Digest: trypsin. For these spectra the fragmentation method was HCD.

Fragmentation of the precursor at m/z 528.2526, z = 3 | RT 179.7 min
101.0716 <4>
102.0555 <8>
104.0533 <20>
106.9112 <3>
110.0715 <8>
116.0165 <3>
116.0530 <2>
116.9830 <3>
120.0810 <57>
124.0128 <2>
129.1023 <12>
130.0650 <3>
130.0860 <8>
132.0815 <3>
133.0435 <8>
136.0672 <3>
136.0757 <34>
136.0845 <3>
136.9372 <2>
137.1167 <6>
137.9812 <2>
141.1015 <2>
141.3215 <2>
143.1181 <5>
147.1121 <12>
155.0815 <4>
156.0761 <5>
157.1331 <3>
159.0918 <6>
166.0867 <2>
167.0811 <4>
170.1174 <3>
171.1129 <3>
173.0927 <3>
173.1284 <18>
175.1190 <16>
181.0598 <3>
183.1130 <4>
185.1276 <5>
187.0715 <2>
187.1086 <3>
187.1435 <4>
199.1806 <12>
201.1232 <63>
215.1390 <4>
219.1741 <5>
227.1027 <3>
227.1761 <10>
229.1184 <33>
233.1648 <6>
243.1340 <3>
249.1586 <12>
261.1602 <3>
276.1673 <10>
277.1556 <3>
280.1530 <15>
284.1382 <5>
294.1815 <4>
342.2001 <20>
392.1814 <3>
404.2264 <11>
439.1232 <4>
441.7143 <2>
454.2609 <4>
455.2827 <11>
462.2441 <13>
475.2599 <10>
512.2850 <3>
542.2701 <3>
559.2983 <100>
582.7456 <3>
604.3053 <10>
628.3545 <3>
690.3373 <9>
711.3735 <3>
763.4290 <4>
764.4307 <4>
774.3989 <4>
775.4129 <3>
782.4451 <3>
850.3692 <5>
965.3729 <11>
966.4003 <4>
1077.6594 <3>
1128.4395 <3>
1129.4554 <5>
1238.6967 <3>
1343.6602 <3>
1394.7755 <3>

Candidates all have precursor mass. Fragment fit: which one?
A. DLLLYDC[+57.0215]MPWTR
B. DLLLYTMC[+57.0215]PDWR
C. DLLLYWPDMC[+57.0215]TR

Choice A, DLLLYDC[+57.0215]MPWTR. Matched b and y ion counts: 10 for A, 5 for B and 6 for C.

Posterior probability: 99%
Identified fragments:
Imm-M: 104.0533
Imm-C(cam): 133.0435
Imm-Y: 136.0757
Imm-W: 159.0918
y1: 175.1190
internal-LL-CO: 199.1806
a2: 201.1232
internal-LL: 227.1761
b2: 229.1184
internal-LY-CO: 249.1586
y2: 276.1673
internal-LY: 277.1556
y4^2: 280.1530
internal-PW: 284.1382
b3: 342.2001
internal-LYD: 392.1814
b4: 455.2827
y3: 462.2441
y4-NH3: 542.2701
y4: 559.2983
y5: 690.3373
y6: 850.3692